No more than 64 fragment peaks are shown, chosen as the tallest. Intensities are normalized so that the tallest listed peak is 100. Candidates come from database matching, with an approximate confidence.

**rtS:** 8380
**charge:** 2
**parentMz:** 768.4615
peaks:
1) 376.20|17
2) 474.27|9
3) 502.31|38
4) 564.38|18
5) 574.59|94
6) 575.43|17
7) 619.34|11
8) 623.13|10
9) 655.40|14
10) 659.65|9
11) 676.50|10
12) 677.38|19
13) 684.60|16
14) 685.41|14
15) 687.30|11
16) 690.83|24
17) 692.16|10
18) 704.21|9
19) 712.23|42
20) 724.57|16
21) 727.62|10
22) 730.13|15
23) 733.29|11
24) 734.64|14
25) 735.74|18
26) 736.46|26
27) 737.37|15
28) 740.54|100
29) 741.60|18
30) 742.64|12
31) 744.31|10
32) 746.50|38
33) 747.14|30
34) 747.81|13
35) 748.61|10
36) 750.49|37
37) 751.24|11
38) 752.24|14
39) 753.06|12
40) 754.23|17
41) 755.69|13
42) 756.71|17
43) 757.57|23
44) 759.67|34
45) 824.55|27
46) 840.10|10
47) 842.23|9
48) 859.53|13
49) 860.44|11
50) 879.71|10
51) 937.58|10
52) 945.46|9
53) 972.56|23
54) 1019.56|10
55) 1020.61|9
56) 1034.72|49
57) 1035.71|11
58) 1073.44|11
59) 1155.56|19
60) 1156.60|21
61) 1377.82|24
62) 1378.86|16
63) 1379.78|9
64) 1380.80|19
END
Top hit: [TMT6plex]-TGNPIFLTSK[TMT6plex] [very high]
Modified residues: a TMT 6/10/11-plex tag on the N-terminus and a TMT 6/10/11-plex tag on K10
Elemental formula: C65[13C]8H120N14[15N]2O19
Theoretical neutral mass: 1534.9125 Da
Precursor error: -2.6 ppm
Matched intensity: 26%
Cleavages seen: 7 of 9
Protein: Interleukin-36 gamma (Il36g, Q8R460)
Position in protein: 140-149
Precursor neutral mass: 1534.908 Da
Residues whose order the peaks leave open: T1-N3
Peak labels:
mz,ion
1034.72,y7+
712.23,b5+
502.31,b3+
759.67,p-H2O++
824.55,y5+
972.56,b7+
677.38,y4+
564.38,y3+
376.20,y1+
859.53,b6+
1073.44,b8+
1035.71,y7+ isotope
937.58,y6+
474.27,a3+

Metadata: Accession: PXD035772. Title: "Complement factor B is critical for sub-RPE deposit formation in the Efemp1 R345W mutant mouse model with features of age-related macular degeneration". Taxon: Mus musculus. The study tests whether alternative complement pathway factor B (Cfb) is needed for sub-RPE deposit formation in Efemp1 R345W knock-in mice, a model with features of age-related macular degeneration. Eye proteomes from aged mice of different genotypes were compared by TMT11 multiplexed quantitative proteomics. All runs are fractions of one pooled labelled sample. Whole eyes minus lens; reduction, alkylation, ethanol-chloroform precipitation, trypsin digestion, TMT11 labelling, pooled, high-pH reversed-phase fractionation into 12 fractions, SPS-MS3 on Orbitrap Fusion Lumos. Proteins were proteolysed with trypsin. Measured on Orbitrap Fusion Lumos (CID). Fragments were measured at unit resolution, so match them within 0.5 m/z.